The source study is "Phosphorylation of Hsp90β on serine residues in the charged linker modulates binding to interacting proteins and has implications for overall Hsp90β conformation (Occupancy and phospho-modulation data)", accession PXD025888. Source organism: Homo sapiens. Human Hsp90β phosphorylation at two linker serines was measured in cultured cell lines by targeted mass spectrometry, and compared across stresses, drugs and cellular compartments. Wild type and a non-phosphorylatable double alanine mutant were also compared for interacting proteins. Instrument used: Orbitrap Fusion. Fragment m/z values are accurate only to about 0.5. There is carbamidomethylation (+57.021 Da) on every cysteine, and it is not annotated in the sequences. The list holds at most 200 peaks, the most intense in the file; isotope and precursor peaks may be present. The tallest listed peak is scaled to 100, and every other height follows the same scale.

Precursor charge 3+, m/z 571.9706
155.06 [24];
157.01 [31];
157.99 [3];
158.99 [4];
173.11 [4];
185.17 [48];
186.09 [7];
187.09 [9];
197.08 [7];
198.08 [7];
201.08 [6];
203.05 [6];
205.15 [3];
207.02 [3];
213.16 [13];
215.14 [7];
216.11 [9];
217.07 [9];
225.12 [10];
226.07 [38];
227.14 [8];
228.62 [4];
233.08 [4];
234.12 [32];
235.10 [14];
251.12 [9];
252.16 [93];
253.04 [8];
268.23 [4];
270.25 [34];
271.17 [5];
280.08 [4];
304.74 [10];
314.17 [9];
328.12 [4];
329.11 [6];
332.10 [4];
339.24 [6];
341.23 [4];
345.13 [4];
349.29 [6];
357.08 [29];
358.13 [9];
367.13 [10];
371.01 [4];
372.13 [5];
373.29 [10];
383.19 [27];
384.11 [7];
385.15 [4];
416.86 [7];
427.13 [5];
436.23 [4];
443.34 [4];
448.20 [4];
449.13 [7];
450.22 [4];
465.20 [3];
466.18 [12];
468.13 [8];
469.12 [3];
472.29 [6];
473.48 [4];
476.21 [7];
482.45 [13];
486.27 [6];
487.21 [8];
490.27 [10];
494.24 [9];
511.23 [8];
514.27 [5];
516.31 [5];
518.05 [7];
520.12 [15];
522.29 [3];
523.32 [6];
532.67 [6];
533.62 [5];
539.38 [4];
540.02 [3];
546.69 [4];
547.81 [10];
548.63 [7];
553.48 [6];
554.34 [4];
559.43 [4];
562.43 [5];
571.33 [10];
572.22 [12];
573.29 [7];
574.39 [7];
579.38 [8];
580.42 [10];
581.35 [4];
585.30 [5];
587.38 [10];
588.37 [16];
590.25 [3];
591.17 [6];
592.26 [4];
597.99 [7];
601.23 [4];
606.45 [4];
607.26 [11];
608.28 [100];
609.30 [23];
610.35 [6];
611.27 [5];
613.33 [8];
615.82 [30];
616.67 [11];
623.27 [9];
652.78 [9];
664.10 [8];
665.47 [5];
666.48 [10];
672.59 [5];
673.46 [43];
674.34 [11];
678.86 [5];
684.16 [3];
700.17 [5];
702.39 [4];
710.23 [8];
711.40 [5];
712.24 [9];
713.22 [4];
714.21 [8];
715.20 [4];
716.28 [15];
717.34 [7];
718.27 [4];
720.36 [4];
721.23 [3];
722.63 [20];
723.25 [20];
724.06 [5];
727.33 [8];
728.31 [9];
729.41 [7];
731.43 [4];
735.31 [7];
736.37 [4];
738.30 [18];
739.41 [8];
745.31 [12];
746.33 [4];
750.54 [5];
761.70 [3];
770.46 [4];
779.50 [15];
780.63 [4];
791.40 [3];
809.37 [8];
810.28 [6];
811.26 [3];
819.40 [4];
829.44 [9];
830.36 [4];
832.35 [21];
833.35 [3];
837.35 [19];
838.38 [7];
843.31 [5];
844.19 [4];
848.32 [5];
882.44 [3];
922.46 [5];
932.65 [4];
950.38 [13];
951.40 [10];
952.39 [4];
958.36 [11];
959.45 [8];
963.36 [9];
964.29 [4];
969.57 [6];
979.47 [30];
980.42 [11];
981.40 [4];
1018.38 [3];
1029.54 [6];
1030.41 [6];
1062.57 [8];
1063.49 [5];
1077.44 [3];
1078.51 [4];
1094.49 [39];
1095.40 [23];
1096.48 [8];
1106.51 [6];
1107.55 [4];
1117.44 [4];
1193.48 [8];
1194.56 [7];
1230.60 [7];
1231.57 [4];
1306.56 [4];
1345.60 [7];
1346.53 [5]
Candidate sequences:
1) GVIVDK[Label:13C(6)15N(2)]DFSHPQMPK[Label:13C(6)15N(2)] - 99%
Molecular formula: C64[13C]12H120N16[15N]4O22S; Calculated mass: 1712.8891 Da; Error: +0.5 ppm; Bond coverage: 14 of 14; Species: Homo sapiens; Neutral mass: 1712.890 Da; Residues the ladder does not order: none
Assigned peaks: 155.06 = y1 | 252.16 = y2 | 383.19 = y3 | 511.23 = y4 | 608.28 = y5 | 304.74 = y5++ | 745.31 = y6 | 373.29 = y6++ | 832.35 = y7 | 979.47 = y8 | 490.27 = y8++ | 1094.49 = y9 | 547.81 = y9++ | 1230.60 = y10 | 615.82 = y10++ | 1345.60 = y11 | 673.46 = y11++ | 779.50 = y13++ | 829.44 = y14++ | 157.01 = b2 | 270.25 = b3 | 185.17 = b4++ | 735.31 = b7 | 882.44 = b8 | 969.57 = b9 | 1106.51 = b10 | 666.48 = b12++ | 234.12 = y2-H2O | 494.24 = y4-NH3 | 728.31 = y6-NH3 | 466.18 = b5-H2O | 384.11 = y3 isotope | 609.30 = y5 isotope | 736.37 = b7 isotope | 746.33 = y6 isotope | 833.35 = y7 isotope | 980.42 = y8 isotope | 1095.40 = y9 isotope | 1107.55 = b10 isotope | 1231.57 = y10 isotope | 1346.53 = y11 isotope